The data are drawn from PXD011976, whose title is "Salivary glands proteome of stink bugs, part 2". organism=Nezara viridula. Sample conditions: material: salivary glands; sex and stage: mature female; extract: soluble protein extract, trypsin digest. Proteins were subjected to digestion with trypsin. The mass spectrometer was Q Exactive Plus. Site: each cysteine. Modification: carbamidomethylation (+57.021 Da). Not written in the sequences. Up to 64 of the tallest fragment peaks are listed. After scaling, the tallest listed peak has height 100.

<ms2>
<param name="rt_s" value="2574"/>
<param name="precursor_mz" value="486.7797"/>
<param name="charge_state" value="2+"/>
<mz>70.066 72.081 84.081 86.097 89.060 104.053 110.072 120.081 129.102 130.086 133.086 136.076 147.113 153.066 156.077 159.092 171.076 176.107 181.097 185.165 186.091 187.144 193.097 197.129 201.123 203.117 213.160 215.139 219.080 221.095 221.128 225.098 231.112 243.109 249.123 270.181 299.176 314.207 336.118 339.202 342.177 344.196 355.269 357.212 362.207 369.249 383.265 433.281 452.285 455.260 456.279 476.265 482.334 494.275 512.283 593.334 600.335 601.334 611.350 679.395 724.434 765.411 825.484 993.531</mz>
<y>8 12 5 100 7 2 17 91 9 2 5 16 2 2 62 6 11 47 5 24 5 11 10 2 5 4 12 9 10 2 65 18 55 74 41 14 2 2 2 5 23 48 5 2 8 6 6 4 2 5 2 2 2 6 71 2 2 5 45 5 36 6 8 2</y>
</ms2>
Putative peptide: FTLVGLVSH 0.99
Modified residues: none; Molecular formula: C46H73N11O12; Mass error: +0.9 ppm; From protein: Peptidase S1 domain-containing protein (NEZAVI_LOCUS1506, A0A9P0H1Y2); Organism: Nezara viridula; Cleavage: one end was not made by the enzyme
Fragment annotation: 156.077 = y1+ | 243.109 = y2+ | 342.177 = y3+ | 455.260 = y4+ | 512.283 = y5+ | 611.350 = y6+ | 724.434 = y7+ | 825.484 = y8+ | 249.123 = b2+ | 362.207 = b3+ | 225.098 = y2-H2O+ | 494.275 = y5-H2O+ | 593.334 = y6-H2O+ | 231.112 = b2-H2O+ | 344.196 = b3-H2O+ | 221.128 = a2+ | 185.165 = int. LV-CO | 187.144 = int. TL-CO | 197.129 = int. TL-H2O | 213.160 = int. LV | 215.139 = int. TL | 270.181 = int. LVG | 314.207 = int. TLV | 357.212 = int. GLVS | 369.249 = int. VGLV | 383.265 = int. LVGL | 72.081 = imm. V | 86.097 = imm. L/I | 110.072 = imm. H | 120.081 = imm. F